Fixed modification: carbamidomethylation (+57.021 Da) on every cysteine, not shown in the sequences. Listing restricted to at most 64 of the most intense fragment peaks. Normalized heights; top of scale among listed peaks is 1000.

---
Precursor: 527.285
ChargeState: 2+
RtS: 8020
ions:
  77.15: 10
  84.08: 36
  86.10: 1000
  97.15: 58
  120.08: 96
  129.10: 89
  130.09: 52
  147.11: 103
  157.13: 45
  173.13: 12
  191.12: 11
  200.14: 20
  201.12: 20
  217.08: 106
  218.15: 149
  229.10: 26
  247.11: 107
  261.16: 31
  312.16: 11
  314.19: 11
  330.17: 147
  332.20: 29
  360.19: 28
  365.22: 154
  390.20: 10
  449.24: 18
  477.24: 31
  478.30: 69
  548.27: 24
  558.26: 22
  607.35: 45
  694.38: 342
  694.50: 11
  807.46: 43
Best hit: (fo)-FAISELFAK - 0.85
Modified residues: formylation on the N-terminus | Chemical formula: C51H76N10O14 | Theoretical neutral mass: 1052.5542 Da | Matched intensity: 93% | Bonds covered: 7 of 8 | Source protein: Nucleolin (Ncl, P09405) | Neutral mass: 1052.555 Da | Order not fixed by the main ion series: F1-A2
Interpreted peaks:
  84.08 imm. K-17
  86.10 imm. L/I
  120.08 imm. F
  129.10 y1-18
  130.09 y1-17
  147.11 y1
  200.14 y2-18
  201.12 y2-17
  217.08 int(SE)
  218.15 y2
  229.10 b2-18
  247.11 b2
  261.16 int(LF)
  312.16 int(ISE-18)
  330.17 int(ISE)
  332.20 a3
  360.19 b3
  365.22 y3
  390.20 int(ELF)
  477.24 int(SELF)
  478.30 y4
  558.26 b5-18
  607.35 y5
  694.38 y6
  807.46 y7

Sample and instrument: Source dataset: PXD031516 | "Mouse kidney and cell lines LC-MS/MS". In terms of species, the sample is from Mus musculus. Recorded for this sample: genotype: wild type. The digest was prepared with trypsin. Peptide fragmentation: HCD.